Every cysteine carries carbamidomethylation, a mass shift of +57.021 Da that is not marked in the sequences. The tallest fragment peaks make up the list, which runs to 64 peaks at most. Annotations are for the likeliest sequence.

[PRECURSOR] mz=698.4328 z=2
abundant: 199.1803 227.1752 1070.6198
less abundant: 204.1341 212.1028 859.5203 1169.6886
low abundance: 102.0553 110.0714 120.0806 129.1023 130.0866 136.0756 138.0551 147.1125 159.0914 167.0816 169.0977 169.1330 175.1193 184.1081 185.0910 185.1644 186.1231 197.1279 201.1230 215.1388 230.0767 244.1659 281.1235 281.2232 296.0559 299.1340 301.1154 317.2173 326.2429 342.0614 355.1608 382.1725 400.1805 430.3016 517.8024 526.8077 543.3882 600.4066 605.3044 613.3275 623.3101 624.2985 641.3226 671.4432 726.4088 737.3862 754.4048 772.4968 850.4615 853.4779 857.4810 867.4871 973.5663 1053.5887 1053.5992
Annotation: 1070.6198 = y11 | 227.1752 = b2 | 199.1803 = a2 | 1169.6886 = y12 | 204.1341 = y2 | 212.1028 = PN internal | 859.5203 = y9 | 973.5663 = y10 | 317.2173 = y3 | 600.4066 = y6 | 526.8077 = y11-H2O^2 | 671.4432 = y7 | 326.2429 = b3 | 129.1023 = y1-H2O | 772.4968 = y8 | 147.1125 = y1 | 299.1340 = PNS internal | 197.1279 = VP internal | 430.3016 = y4 | 184.1081 = PN-CO internal | 169.1330 = VP-CO internal | 281.1235 = PNS-H2O internal | 400.1805 = PNST internal | 186.1231 = y2-H2O | 1053.5887 = y11-NH3 | 853.4779 = b9 | 543.3882 = y5 | 130.0866 = y1-NH3
Shortlist:
* LIVPNSTAGLIIGK (prob. 0.99)
Theoretical neutral mass: 1394.8497 Da
Intensity explained: 81%
Backbone bonds with an ion: 12 of 13
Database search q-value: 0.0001
Observed mass: 1394.851 Da
Order not fixed by the main ion series: none

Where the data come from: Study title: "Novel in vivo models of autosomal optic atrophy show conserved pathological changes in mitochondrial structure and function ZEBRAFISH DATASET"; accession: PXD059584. Origin (species): Danio rerio. Experimental condition: material: larval heads. Proteins were digested with trypsin. Acquisition instrument: Q Exactive. Fragments with a clear isotope pattern were recalculated as singly charged ions.